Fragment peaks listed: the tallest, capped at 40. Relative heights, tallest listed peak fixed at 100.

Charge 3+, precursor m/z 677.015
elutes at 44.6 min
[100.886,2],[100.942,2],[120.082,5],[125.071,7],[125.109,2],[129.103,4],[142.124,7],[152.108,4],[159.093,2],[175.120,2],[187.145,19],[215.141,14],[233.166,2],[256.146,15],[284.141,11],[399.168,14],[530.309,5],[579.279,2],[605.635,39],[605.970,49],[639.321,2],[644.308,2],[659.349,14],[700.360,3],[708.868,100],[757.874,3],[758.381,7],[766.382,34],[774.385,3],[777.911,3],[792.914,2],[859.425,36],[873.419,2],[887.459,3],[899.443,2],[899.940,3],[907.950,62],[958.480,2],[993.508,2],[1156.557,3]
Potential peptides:
  LTPWDPFRELDELQNR: 99%
Molecular formula: C91H137N25O28
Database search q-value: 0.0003
From protein: Hsp20/alpha crystallin family protein (C3Y92_06050, A0A4P6HJQ2)
Position in protein: 4-19
Neutral mass: 2028.023 Da
Peptide ends: one end was not made by the enzyme
Assigned peaks:
[100.886,2] = none,[100.942,2] = none,[120.082,5] = immonium F,[125.071,7] = none,[125.109,2] = none,[129.103,4] = none,[142.124,7] = none,[152.108,4] = none,[159.093,2] = immonium W,[175.120,2] = y1,[187.145,19] = a2,[215.141,14] = b2,[233.166,2] = none,[256.146,15] = PW-CO internal,[284.141,11] = PW internal,[399.168,14] = PWD internal,[530.309,5] = y4,[579.279,2] = none,[605.635,39] = y14^3,[605.970,49] = y14^3 isotope,[639.321,2] = y15^3,[644.308,2] = none,[659.349,14] = y5,[700.360,3] = y11-NH3^2,[708.868,100] = y11^2,[757.874,3] = y12-NH3^2,[758.381,7] = none,[766.382,34] = y12^2,[774.385,3] = y6,[777.911,3] = none,[792.914,2] = none,[859.425,36] = y13^2,[873.419,2] = none,[887.459,3] = y7,[899.443,2] = y14-NH3^2,[899.940,3] = y14-NH3^2 isotope,[907.950,62] = y14^2,[958.480,2] = y15^2,[993.508,2] = none,[1156.557,3] = none

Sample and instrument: Recorded for this sample: material: cells; genotype: wild type; treatment: electron donor: methanol; dose: 20 mM; medium: sulfate basal medium with cobalt and vitamin B12; time: mid-exponential phase. Peptides were generated by digestion with trypsin. Fragmentation by HCD; spectra measured on Orbitrap Exploris 480.